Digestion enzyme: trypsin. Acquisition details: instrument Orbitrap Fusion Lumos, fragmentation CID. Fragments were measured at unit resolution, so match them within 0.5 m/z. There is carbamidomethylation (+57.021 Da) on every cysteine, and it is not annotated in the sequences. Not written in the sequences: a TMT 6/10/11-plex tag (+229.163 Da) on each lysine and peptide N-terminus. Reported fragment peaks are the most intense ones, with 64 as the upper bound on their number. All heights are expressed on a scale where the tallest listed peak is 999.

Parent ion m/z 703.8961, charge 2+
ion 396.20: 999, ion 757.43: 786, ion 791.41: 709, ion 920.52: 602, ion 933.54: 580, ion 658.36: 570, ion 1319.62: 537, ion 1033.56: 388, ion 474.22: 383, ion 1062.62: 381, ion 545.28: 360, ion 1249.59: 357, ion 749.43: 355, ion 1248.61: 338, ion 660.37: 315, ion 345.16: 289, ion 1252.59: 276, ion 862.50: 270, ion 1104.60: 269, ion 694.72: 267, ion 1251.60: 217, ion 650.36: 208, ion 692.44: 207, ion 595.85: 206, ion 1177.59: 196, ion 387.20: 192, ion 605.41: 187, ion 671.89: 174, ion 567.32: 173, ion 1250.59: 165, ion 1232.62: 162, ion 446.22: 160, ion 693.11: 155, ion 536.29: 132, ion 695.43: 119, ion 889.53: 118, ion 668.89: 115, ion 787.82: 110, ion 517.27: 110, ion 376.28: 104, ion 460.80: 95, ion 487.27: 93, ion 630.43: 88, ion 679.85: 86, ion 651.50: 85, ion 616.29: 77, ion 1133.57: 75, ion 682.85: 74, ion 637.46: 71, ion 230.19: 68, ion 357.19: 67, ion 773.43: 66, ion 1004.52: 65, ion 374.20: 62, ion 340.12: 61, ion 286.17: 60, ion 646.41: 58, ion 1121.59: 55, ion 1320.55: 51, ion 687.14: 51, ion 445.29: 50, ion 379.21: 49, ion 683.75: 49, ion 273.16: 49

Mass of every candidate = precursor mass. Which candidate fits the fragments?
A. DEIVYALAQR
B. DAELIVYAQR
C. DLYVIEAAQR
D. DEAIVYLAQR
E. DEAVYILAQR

DEAIVYLAQR, candidate D.

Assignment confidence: very strong, 99%
Identified fragments: 374.20 = y3, 487.27 = y4, 650.36 = y5, 749.43 = y6, 862.50 = y7, 933.54 = y8, 1062.62 = y9, 345.16 = b1, 474.22 = b2, 545.28 = b3, 658.36 = b4, 757.43 = b5, 920.52 = b6, 1033.56 = b7, 1104.60 = b8, 1232.62 = b9, 286.17 = y2-NH3, 357.19 = y3-NH3, 446.22 = a2, 517.27 = a3, 630.43 = a4, 694.72 = prec-H2O++, 651.50 = y5 isotope